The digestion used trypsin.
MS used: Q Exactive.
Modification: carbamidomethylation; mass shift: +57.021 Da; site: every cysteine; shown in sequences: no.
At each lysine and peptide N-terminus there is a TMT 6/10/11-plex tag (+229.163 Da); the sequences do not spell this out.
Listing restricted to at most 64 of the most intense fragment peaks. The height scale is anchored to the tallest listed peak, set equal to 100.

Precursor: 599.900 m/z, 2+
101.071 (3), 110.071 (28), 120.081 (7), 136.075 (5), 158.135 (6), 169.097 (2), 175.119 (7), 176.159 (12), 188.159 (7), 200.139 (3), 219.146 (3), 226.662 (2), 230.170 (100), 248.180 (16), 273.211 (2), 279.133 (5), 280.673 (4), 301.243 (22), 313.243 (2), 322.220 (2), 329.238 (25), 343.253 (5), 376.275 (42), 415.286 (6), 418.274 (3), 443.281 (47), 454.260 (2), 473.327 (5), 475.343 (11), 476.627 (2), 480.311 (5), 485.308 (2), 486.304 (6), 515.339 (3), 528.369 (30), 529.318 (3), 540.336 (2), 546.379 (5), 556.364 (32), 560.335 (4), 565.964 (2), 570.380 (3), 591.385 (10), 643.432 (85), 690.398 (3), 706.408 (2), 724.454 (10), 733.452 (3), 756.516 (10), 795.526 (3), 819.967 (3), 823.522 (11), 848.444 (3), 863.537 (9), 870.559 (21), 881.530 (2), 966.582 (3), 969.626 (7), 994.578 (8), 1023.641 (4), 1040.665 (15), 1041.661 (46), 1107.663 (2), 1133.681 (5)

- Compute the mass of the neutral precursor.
  The expression (m/z − 1.00728) × 2 evaluates to 1197.785 Da.

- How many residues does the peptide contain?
  Peptide length = 7 residues.

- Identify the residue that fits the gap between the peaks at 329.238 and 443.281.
  Observed difference: 114.043. Matching residue: asparagine (N). Residue mass: 114.043.

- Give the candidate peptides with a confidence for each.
  #1 VNLPAVK - confident, 99%

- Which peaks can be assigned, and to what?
  376.275  y_1
475.343  y_2
546.379  y_3
643.432  y_4
322.220  y_4++
756.516  y_5
870.559  y_6
329.238  b_1
443.281  b_2
556.364  b_3
724.454  b_5
823.522  b_6
301.243  a_1
415.286  a_2
528.369  a_3
795.526  a_6
591.385  prec-NH3++
169.097  int PA
230.170  intact tag